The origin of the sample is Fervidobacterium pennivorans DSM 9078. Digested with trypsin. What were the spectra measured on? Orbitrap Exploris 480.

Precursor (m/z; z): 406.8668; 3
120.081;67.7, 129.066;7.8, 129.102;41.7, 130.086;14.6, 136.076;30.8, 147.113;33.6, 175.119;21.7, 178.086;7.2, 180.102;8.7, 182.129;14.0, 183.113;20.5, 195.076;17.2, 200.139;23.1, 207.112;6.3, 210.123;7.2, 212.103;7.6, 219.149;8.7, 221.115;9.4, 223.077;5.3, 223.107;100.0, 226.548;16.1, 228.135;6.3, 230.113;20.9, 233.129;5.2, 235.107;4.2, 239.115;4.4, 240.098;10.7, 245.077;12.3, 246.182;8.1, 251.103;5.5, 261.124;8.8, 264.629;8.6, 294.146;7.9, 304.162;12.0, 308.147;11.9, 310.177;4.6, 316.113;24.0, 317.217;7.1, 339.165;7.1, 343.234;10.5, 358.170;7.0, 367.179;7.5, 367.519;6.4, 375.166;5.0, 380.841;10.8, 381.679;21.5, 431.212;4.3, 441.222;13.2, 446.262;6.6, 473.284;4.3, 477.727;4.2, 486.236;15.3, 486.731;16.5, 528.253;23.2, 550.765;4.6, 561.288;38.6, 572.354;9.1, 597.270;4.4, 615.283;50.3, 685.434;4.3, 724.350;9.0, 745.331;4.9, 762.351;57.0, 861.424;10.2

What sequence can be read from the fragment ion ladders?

The 3+ precursor at m/z 406.8668 corresponds to a neutral mass of 1217.579 Da.

For the y series, read from the C-terminus and start from water plus a proton (19.018):
y1 175.119: +156.101 = R
y2 304.162: +129.043 = E
y3 441.222: +137.060 = H
y4 528.253: +87.031 = S
y5 615.283: +87.030 = S
y6 762.351: +147.068 = F
y7 861.424: +99.073 = V
Taking the last y ion from MH+ leaves 357.16 = a stretch that the mass alone does not identify

From a start of one proton (1.007), the b ions read from the N-terminal end:
b2 230.113: +229.106 = a mass that would fit Q + T
b3 358.170: +128.057 = Q

So far the sequence reads {229.106}QVFSSHER, with masses in place of the unread parts.

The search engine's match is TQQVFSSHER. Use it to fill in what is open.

Gap 229.106 -> TQ (229.106)
Total: 1217.579 Da calculated, 1217.579 Da from the precursor.

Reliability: 99%
Labelled peaks: 120.081 [imm(F)] | 175.119 [y1] | 212.103 [b2-H2O] | 221.115 [y3++] | 230.113 [b2] | 264.629 [y4++] | 304.162 [y2] | 308.147 [y5++] | 358.170 [b3] | 381.679 [y6++] | 431.212 [y7++] | 441.222 [y3] | 486.236 [y8-H2O++] | 486.731 [y8-NH3++] | 528.253 [y4] | 550.765 [y9-NH3++] | 597.270 [y5-H2O] | 615.283 [y5] | 745.331 [y6-NH3] | 762.351 [y6] | 861.424 [y7]